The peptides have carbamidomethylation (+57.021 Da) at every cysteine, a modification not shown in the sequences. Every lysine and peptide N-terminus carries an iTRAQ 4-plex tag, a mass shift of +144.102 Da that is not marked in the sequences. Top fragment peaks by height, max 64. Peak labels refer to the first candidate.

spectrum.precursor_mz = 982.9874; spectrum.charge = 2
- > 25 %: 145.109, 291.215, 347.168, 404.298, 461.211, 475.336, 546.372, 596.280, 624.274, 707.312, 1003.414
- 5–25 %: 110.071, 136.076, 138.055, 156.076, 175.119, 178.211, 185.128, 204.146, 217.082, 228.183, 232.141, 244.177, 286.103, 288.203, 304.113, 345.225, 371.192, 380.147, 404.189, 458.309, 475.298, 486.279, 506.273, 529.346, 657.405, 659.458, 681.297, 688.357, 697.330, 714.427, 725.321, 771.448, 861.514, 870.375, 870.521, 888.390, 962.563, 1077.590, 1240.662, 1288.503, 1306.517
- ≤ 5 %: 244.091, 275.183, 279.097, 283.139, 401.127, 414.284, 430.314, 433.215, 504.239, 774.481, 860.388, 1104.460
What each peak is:
| m/z | ion |
|---|---|
| 291.215 | y1 +K |
| 404.298 | y2 +I |
| 475.336 | y3 +A |
| 546.372 | y4 +A |
| 659.458 | y5 +L |
| 774.481 | y6 +D |
| 861.514 | y7 +S |
| 962.563 | y8 +T |
| 1077.590 | y9 +D |
| 1240.662 | y10 +Y |
| 232.141 | b1 +S |
| 347.168 | b2 +D |
| 404.189 | b3 +G |
| 461.211 | b4 +G |
| 624.274 | b5 +Y |
| 725.321 | b6 +T |
| 888.390 | b7 +Y |
| 1003.414 | b8 +D |
| 1104.460 | b9 +T |
| 1306.517 | b11 +SD |
| 458.309 | y3-NH3 |
| 529.346 | y4-NH3 |
| 707.312 | b6-H2O |
| 870.375 | b7-H2O |
| 1288.503 | b11-H2O |
| 204.146 | a1 |
| 433.215 | a4 |
| 596.280 | a5 |
| 697.330 | a6 |
| 860.388 | a7 |
| 185.128 | internal LA |
| 217.082 | internal DT |
| 279.097 | internal YD |
| 286.103 | internal DTS-H2O |
| 304.113 | internal DTS |
| 371.192 | internal DLAA |
| 380.147 | internal TYD |
| 136.076 | imm Y |
| 145.109 | whole tag |
Match: SDGGYTYDTSDLAAIK 99%
Elemental formula: C80[13C]6H133N19[15N]2O31 | Precursor mass error: -0.8 ppm | Intensity explained: 79% | Cleavages seen: 15 of 15 | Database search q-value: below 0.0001 | From protein: Arginine--tRNA ligase, cytoplasmic (Rars1, Q9D0I9) | Location: 378-393 | Organism: Mus musculus | Residues the ladder does not order: none

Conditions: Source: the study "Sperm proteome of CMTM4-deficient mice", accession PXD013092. The sample under study is from Mus musculus. Conditions of this sample: material: sperm; itraq mix: Cmtm4 knockout and wild type. The digesting enzyme was trypsin. Mass spectrometer used: Q Exactive.